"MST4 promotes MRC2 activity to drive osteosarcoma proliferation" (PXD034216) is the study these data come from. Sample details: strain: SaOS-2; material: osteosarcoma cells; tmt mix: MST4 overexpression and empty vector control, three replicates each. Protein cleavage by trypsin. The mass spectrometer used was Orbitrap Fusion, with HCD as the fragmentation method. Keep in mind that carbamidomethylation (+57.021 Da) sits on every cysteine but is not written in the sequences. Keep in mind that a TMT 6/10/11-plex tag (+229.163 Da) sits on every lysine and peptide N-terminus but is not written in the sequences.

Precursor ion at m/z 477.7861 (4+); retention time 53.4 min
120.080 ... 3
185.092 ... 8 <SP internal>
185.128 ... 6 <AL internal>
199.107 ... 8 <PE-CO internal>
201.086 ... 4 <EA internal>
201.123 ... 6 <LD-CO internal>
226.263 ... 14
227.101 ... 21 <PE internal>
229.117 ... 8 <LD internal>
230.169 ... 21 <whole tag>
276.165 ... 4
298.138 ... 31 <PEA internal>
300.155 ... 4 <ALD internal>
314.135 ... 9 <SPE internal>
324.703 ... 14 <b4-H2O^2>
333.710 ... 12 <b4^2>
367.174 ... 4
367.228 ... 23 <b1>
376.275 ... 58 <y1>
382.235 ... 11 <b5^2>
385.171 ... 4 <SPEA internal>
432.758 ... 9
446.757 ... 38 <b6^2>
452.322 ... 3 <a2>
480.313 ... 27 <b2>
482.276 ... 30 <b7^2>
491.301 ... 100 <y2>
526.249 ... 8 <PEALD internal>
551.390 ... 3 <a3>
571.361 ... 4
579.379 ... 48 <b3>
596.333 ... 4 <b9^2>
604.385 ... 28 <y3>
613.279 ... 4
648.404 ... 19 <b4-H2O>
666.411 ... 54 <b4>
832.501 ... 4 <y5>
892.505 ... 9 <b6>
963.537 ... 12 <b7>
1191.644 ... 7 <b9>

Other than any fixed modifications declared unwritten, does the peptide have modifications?
No.

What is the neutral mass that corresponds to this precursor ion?
1907.115 Da, calculated as (m/z − 1.00728) × 4.

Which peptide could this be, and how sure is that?
HLVSPEALDLLDK
ID confidence: very strong, 99%
Could also be: none